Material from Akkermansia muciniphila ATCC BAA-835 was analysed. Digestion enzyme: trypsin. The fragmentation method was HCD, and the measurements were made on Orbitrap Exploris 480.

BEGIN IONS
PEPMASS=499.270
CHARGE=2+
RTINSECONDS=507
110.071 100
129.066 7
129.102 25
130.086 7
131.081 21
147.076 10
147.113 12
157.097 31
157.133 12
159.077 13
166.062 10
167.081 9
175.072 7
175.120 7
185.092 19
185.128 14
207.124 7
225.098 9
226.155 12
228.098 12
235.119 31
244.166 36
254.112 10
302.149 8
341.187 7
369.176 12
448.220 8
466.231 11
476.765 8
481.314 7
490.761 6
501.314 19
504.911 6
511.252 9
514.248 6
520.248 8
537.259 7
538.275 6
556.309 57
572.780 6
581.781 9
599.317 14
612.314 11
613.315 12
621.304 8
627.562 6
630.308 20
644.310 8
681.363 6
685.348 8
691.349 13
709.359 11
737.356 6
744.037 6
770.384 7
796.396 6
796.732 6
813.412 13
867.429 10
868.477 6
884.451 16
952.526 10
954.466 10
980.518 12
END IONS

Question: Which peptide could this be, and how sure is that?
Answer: IAEQPPSQK, near certain

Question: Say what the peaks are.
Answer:
ion	m/z
y5	556.309
y1-H2O	129.102
y8	884.451
b2	185.128
y7	813.412
y1	147.113
a2	157.133
y8-NH3	867.429
y1-NH3	130.086
prec-NH3++	490.761

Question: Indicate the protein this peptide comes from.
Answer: Serine/threonine protein kinase (Amuc_1159, B2UR99), residues 406 to 414.